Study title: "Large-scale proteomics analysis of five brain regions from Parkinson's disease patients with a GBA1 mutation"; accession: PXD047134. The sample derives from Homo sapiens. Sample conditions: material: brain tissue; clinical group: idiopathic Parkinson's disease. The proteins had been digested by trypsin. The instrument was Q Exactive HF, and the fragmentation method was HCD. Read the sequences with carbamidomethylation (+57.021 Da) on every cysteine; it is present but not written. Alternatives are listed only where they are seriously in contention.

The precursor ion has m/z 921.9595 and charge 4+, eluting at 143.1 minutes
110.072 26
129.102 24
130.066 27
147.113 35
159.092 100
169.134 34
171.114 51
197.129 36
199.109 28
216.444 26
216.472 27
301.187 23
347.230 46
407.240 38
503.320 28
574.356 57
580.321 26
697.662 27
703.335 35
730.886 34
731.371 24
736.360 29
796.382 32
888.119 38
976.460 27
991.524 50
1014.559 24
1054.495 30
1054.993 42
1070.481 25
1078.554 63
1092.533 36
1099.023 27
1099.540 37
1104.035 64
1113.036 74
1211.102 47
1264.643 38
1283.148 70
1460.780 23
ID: LGVHPLSCHGWVLGEHGDSSVPVWSGM[+15.9949]NVAGVSLK
P(correct): 90%
Chemical formula: C163H250N46O48S2
Calculated mass: 3683.7977 Da
Error: +3.0 ppm
Bond coverage: 11 of 34
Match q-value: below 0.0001
Taxon: Homo sapiens
Precursor neutral mass: 3683.809 Da
Order taken from the database: L1-G2, V3-H4, P5-D18, S19-V21, P22-V23, G26-V29, G31-V32, S33-L34
Explained peaks: 147.11 y1, 347.23 y3, 503.32 y5, 574.36 y6, 991.52 y10, 1078.55 y11, 1264.64 y12, 1460.78 y14, 730.89 y14²⁺, 171.11 b2, 407.24 b4, 976.46 b18²⁺, 1113.04 b21²⁺, 1211.10 b23²⁺, 129.10 y1-H2O, 1014.56 y11-CH4SO, 1054.50 b20-H2O²⁺, 1104.04 b21-H2O²⁺, 169.13 internal-VP-CO, 197.13 internal-VP, 110.07 H immonium, 159.09 W immonium, 1054.99 b20-H2O²⁺ M+1